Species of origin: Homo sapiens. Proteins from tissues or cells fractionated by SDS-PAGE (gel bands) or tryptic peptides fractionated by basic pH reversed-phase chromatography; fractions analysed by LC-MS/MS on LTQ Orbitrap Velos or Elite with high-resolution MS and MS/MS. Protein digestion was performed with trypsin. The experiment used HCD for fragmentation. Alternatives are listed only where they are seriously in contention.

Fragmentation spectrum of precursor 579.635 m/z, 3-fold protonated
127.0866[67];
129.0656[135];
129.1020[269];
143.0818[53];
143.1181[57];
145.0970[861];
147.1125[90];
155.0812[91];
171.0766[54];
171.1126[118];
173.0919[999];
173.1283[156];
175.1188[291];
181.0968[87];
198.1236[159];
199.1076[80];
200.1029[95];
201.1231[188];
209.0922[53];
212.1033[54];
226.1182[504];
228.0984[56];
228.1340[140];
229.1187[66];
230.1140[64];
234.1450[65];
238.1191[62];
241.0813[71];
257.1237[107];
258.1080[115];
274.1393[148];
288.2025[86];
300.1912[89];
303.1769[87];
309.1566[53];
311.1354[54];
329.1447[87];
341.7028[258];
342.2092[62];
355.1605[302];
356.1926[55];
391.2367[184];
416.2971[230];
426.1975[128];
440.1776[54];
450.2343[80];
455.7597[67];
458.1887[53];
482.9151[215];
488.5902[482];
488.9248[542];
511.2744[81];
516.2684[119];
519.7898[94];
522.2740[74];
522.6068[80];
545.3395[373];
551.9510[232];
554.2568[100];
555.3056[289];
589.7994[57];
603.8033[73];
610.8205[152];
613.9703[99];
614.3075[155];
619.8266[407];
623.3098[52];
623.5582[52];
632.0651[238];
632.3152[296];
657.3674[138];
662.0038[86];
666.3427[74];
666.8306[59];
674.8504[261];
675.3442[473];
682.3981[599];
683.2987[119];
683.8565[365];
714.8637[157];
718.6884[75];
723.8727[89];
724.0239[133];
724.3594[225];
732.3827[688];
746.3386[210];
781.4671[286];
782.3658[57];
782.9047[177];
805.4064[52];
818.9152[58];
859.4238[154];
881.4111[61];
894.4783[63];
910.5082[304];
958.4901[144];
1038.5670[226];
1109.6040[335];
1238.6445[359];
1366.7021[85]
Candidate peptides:
* TATPQQ(deam)AQEVHEKLR: near certain
Calculated monoisotopic mass: 1735.8853 Da
Bonds covered: 13 of 14
Source protein: Triosephosphate isomerase (TPI1, P60174)
Residues: 176-190
Precursor neutral mass: 1735.883 Da
Ion assignments: 173.0919 = b2; 145.0970 = a2; 732.3827 = y12++; 682.3981 = y5; 488.9248 = y12+++ M+1; 226.1182 = internal PQ; 488.5902 = y12+++; 675.3442 = y11-NH3++; 619.8266 = y10++; 545.3395 = y4; 683.8565 = y11++; 1238.6445 = y10; 1109.6040 = y9; 910.5082 = y7; 355.1605 = internal PQQ(deam); 175.1188 = y1; 555.3056 = y9++; 781.4671 = y6; 674.8504 = y11-H2O++; 341.7028 = y5++; 416.2971 = y3; 1038.5670 = y8; 201.1231 = internal EV-CO; 391.2367 = y6++; 782.9047 = y13++; 198.1236 = internal PQ-CO; 610.8205 = y10-H2O++; 274.1393 = b3; 426.1975 = internal PQQ(deam)A; 683.2987 = internal PQQ(deam)AQE; 171.1126 = internal TP-CO; 258.1080 = internal QQ(deam); 554.2568 = internal PQQ(deam)AQ; 200.1029 = internal AQ; 519.7898 = y8++; 155.0812 = b2-H2O; 723.8727 = y12-NH3++; 181.0968 = internal TP-H2O; 329.1447 = internal QQ(deam)A; 288.2025 = y2; 1366.7021 = y11; 511.2744 = y8-NH3++; 522.6068 = y13+++ M+1; 199.1076 = internal TP; 522.2740 = y13+++; 455.7597 = y7++; 229.1187 = internal EV; 230.1140 = internal QQ(deam)-CO; 458.1887 = internal Q(deam)AQE